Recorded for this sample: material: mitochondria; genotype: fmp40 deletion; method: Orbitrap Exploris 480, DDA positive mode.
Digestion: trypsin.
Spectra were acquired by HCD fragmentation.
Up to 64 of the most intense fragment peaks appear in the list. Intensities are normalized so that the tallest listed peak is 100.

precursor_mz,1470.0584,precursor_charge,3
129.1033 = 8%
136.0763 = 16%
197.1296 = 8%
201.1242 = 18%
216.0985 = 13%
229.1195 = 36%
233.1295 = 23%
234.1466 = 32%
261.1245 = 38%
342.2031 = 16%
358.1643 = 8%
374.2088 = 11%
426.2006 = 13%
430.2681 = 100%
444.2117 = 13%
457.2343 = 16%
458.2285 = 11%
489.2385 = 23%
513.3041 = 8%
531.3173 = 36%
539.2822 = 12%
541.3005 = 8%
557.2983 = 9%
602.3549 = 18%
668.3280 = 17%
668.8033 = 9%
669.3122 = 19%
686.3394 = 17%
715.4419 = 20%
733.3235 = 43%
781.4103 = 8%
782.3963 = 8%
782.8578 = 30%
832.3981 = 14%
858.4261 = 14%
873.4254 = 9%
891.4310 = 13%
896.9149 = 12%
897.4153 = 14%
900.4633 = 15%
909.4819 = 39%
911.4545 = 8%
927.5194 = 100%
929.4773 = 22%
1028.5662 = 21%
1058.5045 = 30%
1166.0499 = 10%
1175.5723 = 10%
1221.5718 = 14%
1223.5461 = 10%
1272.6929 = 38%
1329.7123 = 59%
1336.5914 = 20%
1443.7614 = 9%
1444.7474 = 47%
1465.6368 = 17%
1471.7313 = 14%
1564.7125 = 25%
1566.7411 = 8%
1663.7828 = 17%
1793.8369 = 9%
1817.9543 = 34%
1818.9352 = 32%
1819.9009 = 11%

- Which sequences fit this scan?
  DLLSADKDAEYDEVVEIDLNTLEPYIN(+0.98)GPFTPDLATPVSK (98%)

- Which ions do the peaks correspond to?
  y2 234.1466; y4 430.2681; y5 531.3173; y6 602.3549; y7 715.4419; y9 927.5194; y10 1028.5662; y12 1272.6929; y13 1329.7123; y14 1444.7474; y17 1817.9543; y17^2 909.4819; b2 229.1195; b3 342.2031; b8 858.4261; b10 1058.5045; b11 1221.5718; b12 1336.5914; b12^2 668.8033; b13 1465.6368; b13^2 733.3235; b14 1564.7125; b14^2 782.8578; b15 1663.7828; b15^2 832.3981; b16^2 896.9149; y1-H2O 129.1033; y5-H2O 513.3041; y17-H2O^2 900.4633; b9-H2O 911.4545; b21-H2O^2 1166.0499; a2 201.1242; int PV 197.1296; int NT 216.0985; int PY-CO 233.1295; int PY 261.1245; int EID 358.1643; int PYI 374.2088; int KDAE 444.2117; int EVVE 457.2343; int NTLE 458.2285; int PYIN(+0.98) 489.2385; immonium Y 136.0763; b16^2 iso1 897.4153

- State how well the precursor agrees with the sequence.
  The error is +2.6 ppm relative to the theoretical m/z of 1470.0546.

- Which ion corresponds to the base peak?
  That peak, m/z 927.5194, is y9: the last 9 residues (PDLATPVSK), charge 1+.